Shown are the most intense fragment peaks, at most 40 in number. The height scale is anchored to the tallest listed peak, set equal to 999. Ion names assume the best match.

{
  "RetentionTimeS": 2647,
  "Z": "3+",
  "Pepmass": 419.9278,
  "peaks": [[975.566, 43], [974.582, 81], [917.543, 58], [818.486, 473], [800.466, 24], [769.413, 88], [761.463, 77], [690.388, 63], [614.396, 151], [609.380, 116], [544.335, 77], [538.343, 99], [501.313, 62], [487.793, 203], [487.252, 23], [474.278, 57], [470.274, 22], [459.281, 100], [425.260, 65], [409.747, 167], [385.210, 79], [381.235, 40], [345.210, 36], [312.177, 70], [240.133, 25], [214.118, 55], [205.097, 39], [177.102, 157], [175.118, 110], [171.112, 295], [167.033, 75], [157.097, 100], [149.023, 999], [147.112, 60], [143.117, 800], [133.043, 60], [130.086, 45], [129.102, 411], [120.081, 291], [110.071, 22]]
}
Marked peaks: a2+ 143.117, y7+ 818.486, y1-H2O+ 129.102, b2+ 171.112, imm. F 120.081, y9++ 487.793, y7++ 409.747, internal GF-CO 177.102, y5+ 614.396, y8++ 459.281, internal GV 157.097, y9+ 974.582, y6+ 761.463, y10++ 544.335, y4+ 501.313, y1+ 147.112, internal GFLR 474.278, internal GVG 214.118, y1-NH3+ 130.086, y6++ 381.235, internal GF 205.097, y3+ 345.210
Match: GLLGVGFLRPTK (99%)
Mods: none; Chemical formula: C59H100N16O14; Precursor error: +0.9 ppm; Bond coverage: 9 of 11; Protein: Transmembrane protein (TGGT1_310360, A0A125YSI9); Location: 127-138; Taxon: Toxoplasma gondii; Observed mass: 1256.762 Da; Residues whose order the peaks leave open: G1-L2, P10-T11

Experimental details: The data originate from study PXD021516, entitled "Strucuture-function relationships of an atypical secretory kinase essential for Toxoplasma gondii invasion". This sample is of Toxoplasma gondii GT1 origin. Toxoplasma gondii tachyzoites with the rhoptry kinase RON13 knocked down were compared with parental parasites. RON4 was immunoprecipitated and analysed by mass spectrometry to study the RON complex. The study aims to show how RON13 affects phosphorylation and invasion. RON4 immunoprecipitate run into SDS-PAGE gel, in-gel trypsin digestion, nanoLC (Easy nLC 1000, C18) on Q Exactive Plus Orbitrap. Digest: trypsin. Instrument used: Q Exactive Plus.